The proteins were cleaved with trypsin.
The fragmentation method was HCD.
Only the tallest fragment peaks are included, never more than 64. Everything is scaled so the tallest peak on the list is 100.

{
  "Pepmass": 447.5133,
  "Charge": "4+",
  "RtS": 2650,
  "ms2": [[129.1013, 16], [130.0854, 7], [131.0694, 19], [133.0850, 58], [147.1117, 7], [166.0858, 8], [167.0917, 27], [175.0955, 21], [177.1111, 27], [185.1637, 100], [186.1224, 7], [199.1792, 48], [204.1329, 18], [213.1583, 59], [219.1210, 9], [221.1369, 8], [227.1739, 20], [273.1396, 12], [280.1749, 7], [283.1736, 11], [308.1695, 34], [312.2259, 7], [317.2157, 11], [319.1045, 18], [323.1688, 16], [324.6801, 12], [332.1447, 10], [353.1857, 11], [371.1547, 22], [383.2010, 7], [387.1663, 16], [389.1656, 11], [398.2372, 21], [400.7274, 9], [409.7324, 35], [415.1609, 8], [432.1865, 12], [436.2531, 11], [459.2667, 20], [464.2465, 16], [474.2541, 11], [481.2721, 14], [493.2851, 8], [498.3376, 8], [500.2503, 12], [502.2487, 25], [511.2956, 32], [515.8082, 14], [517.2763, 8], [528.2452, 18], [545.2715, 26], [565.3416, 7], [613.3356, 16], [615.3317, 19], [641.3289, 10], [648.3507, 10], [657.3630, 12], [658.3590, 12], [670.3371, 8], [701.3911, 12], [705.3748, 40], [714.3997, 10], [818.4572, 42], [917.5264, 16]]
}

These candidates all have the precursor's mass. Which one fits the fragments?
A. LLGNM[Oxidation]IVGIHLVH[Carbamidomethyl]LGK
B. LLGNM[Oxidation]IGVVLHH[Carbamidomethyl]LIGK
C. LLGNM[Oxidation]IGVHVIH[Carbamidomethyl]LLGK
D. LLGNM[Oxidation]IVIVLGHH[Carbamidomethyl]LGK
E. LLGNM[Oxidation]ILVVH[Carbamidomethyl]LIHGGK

D
For the b and y ions, the match counts are 10 for A, 8 for B, 8 for C, 17 for D and 12 for E.

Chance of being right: 90%
Assignments: 129.1013 y1-H2O | 130.0854 y1-NH3 | 147.1117 y1 | 186.1224 y2-H2O | 199.1792 a2 | 204.1329 y2 | 227.1739 b2 | 308.1695 internal LGH | 312.2259 internal VIV | 317.2157 y3 | 319.1045 internal GNM[Oxidation] | 324.6801 y5²⁺ | 389.1656 internal GHH[Carbamidomethyl] | 398.2372 b4 | 409.7324 y7²⁺ | 432.1865 internal LGNM[Oxidation] | 459.2667 y8²⁺ | 481.2721 b5-CH4SO | 493.2851 y4-H2O | 502.2487 internal LGHH[Carbamidomethyl] | 511.2956 y4 | 515.8082 y9²⁺ | 517.2763 a5 | 528.2452 b5-NH3 | 545.2715 b5 | 565.3416 y10²⁺ | 641.3289 b6-NH3 | 648.3507 y5 | 658.3590 b6 | 705.3748 y6 | 818.4572 y7 | 917.5264 y8